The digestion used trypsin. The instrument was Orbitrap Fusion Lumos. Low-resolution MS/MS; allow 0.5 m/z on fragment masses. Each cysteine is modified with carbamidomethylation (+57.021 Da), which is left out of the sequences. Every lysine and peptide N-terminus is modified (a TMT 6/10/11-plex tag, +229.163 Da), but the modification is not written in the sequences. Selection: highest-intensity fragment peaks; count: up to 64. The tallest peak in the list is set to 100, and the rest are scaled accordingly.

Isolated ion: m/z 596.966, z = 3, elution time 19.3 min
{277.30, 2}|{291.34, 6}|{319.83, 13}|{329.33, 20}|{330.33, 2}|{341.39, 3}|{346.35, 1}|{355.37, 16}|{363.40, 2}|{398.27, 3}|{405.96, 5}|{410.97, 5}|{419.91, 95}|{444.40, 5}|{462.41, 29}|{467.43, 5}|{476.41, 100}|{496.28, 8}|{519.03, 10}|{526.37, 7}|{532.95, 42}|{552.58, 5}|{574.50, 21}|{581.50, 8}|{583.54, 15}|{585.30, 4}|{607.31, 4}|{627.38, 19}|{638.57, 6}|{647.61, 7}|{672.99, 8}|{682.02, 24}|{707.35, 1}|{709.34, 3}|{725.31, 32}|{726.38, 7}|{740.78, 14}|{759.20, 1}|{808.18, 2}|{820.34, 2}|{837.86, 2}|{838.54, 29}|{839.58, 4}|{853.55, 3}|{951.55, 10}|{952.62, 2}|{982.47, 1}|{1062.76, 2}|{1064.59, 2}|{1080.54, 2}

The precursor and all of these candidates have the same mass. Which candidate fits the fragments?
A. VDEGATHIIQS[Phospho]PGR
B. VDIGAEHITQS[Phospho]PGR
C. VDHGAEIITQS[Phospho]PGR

Answer C: VDHGAEIITQS[Phospho]PGR. The counts of b and y ions that match are 8 for A, 16 for B and 22 for C.

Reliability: high
Annotated peaks: 291.34 b3^2 | 319.83 b4^2 | 329.33 y3 or b1 | 355.37 b5^2 | 363.40 y6^2 | 398.27 y4-H3PO4 | 419.91 y7^2 or b6^2 | 444.40 b2 | 476.41 y8^2 or b7^2 | 496.28 y4 | 526.37 y5-H3PO4 | 532.95 b8^2 | 574.50 b9-H2O^2 | 581.50 b3 | 583.54 b9^2 | 607.31 y5-NH3 | 627.38 y6-H3PO4 | 647.61 b10^2 | 682.02 b11-H3PO4^2 or y13-H3PO4^2 | 709.34 b5 | 725.31 y6 | 726.38 y6+i | 838.54 b6 or y7 | 853.55 y8-H3PO4 | 951.55 y8 or b7 | 1064.59 b8 | 1080.54 y9